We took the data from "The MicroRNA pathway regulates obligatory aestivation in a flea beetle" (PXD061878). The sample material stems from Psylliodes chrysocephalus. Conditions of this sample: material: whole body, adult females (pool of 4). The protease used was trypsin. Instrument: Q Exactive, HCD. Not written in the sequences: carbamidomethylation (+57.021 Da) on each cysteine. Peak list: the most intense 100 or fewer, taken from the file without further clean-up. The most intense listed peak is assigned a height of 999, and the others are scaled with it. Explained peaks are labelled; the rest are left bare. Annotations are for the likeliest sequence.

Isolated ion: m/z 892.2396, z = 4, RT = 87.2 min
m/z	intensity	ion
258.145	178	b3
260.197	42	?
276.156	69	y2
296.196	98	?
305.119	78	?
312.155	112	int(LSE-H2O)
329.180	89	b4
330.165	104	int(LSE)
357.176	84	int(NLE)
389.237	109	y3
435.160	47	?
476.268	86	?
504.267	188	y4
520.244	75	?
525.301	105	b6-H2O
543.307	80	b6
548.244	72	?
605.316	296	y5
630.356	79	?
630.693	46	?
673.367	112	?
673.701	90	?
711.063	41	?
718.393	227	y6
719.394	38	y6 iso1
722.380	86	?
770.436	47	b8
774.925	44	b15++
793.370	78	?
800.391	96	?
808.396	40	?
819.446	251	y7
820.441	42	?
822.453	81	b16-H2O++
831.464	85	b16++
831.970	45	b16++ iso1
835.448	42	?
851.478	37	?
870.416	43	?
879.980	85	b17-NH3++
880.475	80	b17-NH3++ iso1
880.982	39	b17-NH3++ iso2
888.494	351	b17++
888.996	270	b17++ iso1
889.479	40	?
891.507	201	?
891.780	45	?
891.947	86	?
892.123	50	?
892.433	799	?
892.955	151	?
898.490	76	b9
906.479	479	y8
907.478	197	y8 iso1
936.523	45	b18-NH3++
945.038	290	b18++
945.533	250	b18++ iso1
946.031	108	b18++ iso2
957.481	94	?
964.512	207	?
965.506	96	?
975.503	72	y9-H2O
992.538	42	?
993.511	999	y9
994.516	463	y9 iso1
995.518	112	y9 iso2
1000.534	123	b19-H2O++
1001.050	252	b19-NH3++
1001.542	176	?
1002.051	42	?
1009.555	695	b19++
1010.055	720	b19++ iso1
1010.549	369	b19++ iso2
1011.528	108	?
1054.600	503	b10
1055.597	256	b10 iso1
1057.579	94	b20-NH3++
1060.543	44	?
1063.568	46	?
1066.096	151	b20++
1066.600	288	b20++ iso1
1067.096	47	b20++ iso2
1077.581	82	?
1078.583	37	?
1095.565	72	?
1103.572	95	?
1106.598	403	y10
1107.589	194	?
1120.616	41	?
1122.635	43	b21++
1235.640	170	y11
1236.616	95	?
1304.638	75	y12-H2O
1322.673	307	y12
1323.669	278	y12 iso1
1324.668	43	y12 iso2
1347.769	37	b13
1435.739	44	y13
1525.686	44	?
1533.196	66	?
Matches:
* TGVATLNLQRPPVNSLNLEILSEISSTLTDLEK: 99%
Molecular formula: C155H265N41O54 | Calculated monoisotopic mass: 3564.9251 Da | Share of listed intensity explained: 72% | Bonds covered: 24 of 32 | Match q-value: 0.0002 | From protein: Enoyl-CoA delta isomerase 1, mitochondrial (PSYICH_LOCUS3937, A0A9P0CJ71) | Position in protein: 34-66 | Organism: Psylliodes chrysocephalus | Order not fixed by the main ion series: T1-V3, T5-L6, N7-L8, P11-V13, N14-S15, E32-K33